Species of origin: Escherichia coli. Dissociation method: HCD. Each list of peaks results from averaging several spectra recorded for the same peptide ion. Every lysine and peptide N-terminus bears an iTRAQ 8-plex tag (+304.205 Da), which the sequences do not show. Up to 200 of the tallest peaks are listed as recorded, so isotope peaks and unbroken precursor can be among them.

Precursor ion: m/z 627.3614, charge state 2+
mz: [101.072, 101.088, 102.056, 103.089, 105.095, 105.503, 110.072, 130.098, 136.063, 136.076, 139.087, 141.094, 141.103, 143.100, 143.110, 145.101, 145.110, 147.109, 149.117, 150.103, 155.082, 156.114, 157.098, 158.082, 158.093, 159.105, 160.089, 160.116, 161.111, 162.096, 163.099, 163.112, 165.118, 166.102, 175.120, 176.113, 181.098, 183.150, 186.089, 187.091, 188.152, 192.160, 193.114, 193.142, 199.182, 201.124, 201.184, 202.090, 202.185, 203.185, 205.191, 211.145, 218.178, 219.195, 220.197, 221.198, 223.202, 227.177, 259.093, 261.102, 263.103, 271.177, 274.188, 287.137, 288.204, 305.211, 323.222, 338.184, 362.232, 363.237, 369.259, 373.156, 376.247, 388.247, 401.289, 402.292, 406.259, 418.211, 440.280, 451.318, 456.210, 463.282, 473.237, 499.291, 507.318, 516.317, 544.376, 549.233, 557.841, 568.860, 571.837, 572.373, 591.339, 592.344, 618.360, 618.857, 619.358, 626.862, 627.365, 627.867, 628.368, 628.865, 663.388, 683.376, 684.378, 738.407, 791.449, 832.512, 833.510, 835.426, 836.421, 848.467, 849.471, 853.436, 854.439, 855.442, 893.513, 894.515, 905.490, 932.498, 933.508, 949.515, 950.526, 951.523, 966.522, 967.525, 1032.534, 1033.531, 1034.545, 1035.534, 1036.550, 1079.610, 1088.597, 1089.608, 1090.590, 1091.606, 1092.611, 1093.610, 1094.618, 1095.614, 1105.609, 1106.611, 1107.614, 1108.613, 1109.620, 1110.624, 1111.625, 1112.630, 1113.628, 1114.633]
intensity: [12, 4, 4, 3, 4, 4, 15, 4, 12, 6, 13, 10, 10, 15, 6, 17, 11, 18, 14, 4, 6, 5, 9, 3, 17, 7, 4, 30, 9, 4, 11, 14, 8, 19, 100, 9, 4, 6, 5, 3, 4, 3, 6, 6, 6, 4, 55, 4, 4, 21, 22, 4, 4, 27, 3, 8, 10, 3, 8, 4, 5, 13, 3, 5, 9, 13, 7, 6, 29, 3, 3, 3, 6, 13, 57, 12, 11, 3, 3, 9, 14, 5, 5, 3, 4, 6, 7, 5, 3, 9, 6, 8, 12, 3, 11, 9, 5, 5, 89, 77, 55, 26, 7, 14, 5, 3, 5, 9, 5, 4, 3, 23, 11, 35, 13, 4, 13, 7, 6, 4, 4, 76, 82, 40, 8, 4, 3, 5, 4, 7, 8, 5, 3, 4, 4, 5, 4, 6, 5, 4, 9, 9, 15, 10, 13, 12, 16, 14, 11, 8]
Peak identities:
175.120  y1 +R
288.204  y2 +I
401.289  y3 +I
516.317  y4 +D
663.388  y5 +F
791.449  y6 +Q
848.467  y7 +G
406.259  b1 +T
463.282  b2 +G
591.339  b3 +Q
738.407  b4 +F
853.436  b5 +D
966.522  b6 +I
1079.610  b7 +I
158.093  y1-NH3
271.177  y2-NH3
499.291  y4-NH3
835.426  b5-H2O
949.515  b6-NH3
618.360  parent-H2O^2
627.365  parent^2
101.072  imm(Q)
305.211  cleaved tag
402.292  y3 isotope
592.344  b3 isotope
618.857  parent-H2O^2 isotope
619.358  parent-H2O^2 2nd isotope
627.867  parent^2 isotope
628.368  parent^2 2nd isotope
628.865  parent^2 3rd isotope
836.421  b5-H2O isotope
849.471  y7 isotope
854.439  b5 isotope
855.442  b5 2nd isotope
950.526  b6-NH3 isotope
951.523  b6-NH3 2nd isotope
967.525  b6 isotope
Rank 1: TGQFDIIR (confidence 0.99)
Elemental formula: C49[13C]7H92N15[15N]O16; Theoretical neutral mass: 1252.7082 Da; Cleavages seen: 7 of 7; Protein match: L-lactate permease (lldP, P33231); Protein positions: 97-104; Protein's organism: Escherichia coli